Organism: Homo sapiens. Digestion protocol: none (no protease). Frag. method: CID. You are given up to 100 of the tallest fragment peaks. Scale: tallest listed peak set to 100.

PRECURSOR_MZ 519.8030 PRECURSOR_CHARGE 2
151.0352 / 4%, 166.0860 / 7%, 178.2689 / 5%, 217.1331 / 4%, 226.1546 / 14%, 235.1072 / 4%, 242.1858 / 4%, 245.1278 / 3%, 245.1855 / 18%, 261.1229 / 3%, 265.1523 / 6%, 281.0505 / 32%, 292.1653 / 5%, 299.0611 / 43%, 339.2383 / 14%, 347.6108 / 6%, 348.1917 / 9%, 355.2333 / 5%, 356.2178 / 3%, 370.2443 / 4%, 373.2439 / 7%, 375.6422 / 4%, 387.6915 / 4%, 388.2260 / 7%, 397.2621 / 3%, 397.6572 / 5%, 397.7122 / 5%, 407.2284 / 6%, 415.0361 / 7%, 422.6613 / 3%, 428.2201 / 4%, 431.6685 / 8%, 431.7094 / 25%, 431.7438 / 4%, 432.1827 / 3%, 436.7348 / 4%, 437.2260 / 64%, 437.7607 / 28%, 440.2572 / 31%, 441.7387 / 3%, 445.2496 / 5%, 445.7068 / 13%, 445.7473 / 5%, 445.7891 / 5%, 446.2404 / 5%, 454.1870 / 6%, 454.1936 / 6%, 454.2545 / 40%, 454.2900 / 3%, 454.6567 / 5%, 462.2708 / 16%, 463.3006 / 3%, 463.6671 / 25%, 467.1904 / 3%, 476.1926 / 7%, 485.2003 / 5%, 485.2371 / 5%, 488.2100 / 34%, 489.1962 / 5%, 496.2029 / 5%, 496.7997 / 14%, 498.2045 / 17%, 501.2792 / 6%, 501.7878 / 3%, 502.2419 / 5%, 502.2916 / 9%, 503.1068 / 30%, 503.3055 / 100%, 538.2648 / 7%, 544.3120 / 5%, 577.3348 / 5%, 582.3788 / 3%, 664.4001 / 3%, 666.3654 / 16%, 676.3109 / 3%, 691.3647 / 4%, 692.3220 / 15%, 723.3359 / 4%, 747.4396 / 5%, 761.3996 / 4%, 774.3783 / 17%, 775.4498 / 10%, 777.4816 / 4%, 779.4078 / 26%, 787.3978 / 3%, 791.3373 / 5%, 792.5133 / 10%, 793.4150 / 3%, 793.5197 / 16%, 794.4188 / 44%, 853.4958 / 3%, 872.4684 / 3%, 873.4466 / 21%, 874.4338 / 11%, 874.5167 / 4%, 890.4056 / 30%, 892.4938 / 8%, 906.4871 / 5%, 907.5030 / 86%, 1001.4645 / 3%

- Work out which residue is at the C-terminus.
  Leucine or isoleucine [L/I].

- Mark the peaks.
  y2 (245.19), y3 (373.24), y5 (577.33), y7 (747.44), b2 (292.17), b4 (462.27), b6 (666.37), b7 (794.42), b7++ (397.71), b8 (907.50), b8++ (454.25), y3-H2O (355.23), y3-NH3 (356.22), b5-H2O (501.28), int LGFQ (446.24)

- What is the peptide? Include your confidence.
  KYGLGFQII
Estimated confidence: 0.99
Alternative assignments: none in contention

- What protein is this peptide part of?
  Tyrosine-protein phosphatase non-receptor type 13 (PTPN13, Q12923), residues 1101 to 1109.

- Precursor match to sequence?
  Calc. m/z 519.8028, error +0.5 ppm.

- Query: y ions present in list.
  y2, y3, y5 and y7.

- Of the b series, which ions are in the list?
  b2, b4, b6, b7 and b8.